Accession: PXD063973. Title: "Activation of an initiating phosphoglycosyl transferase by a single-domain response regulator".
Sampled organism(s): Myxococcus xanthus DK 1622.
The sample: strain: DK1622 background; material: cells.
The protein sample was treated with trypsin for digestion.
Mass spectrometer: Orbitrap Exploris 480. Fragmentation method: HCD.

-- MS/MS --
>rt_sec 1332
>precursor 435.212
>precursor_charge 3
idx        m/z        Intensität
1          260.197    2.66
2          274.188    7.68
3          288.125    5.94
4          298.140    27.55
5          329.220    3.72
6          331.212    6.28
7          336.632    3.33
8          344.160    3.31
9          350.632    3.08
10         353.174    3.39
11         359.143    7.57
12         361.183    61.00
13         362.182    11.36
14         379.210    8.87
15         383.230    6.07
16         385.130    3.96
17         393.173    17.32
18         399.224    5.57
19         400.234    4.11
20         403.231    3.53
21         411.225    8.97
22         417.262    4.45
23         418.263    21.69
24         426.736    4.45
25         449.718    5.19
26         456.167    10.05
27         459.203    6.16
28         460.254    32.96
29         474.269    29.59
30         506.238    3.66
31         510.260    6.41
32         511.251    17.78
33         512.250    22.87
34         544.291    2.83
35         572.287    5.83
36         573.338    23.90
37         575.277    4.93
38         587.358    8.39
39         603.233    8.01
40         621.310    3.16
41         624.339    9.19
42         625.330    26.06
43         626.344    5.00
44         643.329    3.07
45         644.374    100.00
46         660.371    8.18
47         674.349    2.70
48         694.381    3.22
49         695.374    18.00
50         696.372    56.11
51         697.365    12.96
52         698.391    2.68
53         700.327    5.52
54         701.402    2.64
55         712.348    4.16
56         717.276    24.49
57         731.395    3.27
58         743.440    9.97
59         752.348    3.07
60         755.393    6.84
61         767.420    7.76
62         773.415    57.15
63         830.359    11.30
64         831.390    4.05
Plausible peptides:
- C(cam)SHAFNLLDAR, probability 99%
Elemental formula: C55H86N18O17S; Theoretical neutral mass: 1302.6139 Da; Cleavages seen: 6 of 10; Source protein: Glycine--tRNA ligase alpha subunit (glyQ, Q1D7S0); Residues: 239-249; Precursor neutral mass: 1302.614 Da; Residues whose order the peaks leave open: C1-H3, D9-R11
Matched peaks: 344.16 = y3-NH3 | 350.63 = b6-NH3++ | 359.14 = b6++ | 361.18 = y3 | 385.13 = b3 | 456.17 = b4 | 460.25 = y8++ | 474.27 = y4 | 587.36 = y5 | 603.23 = b5 | 701.40 = y6 | 717.28 = b6 | 830.36 = b7
Probable second peptide in the scan: HASYLASLEGVR, charge 3, m/z 434.90; its peaks: 274.19 = y2 | 331.21 = y3 | 572.29 = b5 | 573.34 = y5 | 660.37 = y6